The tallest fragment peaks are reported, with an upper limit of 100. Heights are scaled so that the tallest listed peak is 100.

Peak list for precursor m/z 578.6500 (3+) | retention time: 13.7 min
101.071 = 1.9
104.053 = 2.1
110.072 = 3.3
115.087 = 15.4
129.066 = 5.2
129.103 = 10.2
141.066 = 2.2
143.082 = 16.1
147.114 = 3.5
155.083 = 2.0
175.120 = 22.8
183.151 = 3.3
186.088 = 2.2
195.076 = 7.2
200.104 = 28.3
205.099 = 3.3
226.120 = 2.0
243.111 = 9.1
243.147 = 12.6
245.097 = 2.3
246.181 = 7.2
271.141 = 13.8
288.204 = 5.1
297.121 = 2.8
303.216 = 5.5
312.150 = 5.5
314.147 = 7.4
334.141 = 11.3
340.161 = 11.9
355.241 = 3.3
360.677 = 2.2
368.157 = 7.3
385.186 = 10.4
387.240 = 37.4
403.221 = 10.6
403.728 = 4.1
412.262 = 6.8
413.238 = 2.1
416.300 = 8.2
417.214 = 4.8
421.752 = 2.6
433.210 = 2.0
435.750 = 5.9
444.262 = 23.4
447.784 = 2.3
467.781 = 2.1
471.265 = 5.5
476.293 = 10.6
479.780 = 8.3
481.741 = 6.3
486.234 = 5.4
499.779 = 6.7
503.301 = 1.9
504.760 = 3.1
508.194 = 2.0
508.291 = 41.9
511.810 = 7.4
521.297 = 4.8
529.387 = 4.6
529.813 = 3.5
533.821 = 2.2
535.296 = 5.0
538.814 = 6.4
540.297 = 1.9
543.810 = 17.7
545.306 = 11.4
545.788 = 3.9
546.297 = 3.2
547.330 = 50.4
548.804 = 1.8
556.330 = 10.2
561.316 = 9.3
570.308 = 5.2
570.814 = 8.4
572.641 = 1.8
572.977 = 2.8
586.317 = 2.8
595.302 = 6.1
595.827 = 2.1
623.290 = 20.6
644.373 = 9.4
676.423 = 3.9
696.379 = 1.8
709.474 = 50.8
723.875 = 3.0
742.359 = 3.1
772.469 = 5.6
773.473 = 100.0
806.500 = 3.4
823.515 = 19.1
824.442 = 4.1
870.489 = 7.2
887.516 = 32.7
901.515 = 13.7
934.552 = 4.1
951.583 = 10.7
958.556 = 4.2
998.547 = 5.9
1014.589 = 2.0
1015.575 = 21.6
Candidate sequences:
* REAEHPIEKVGAELR, probability 0.99
PTMs: none
Formula: C74H124N24O24
Theoretical neutral mass: 1732.9220 Da
Matched intensity: 21%
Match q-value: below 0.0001
From protein: Ketol-acid reductoisomerase (NADP(+)) (ilvC, A0A1M6E5V0)
Residues: 308-322
Neutral mass: 1732.928 Da
Order taken from the database: R1-E4, G11-E13
Ion assignments: 110.072: immonium H; 175.120: y1; 288.204: y2; 312.150: b5++; 340.161: b3-NH3; 360.677: b6++; 417.214: b7++; 481.741: b8++; 486.234: b4; 545.306: y5; 545.788: b9++; 547.330: y10-H2O++; 556.330: y10++; 572.977: parent-NH3+++; 586.317: b10-H2O++; 623.290: b5; 644.373: y6; 723.875: b13++; 772.469: y7; 901.515: y8; 1014.589: y9

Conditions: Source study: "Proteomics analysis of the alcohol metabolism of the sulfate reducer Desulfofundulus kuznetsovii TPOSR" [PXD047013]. Species: Desulfofundulus sp. TPOSR. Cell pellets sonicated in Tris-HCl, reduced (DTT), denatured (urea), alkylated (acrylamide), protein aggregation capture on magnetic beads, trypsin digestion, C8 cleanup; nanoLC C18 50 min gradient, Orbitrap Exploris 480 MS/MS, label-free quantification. Conditions of this sample: strain: TPOSR (DSM 110707); genome: GCF_011393055.1; material: cells; treatment: lactate (20 mM) as electron donor; time: mid-exponential phase. Enzyme: trypsin. The fragmentation method was HCD, and the measurements were made on Orbitrap Exploris 480.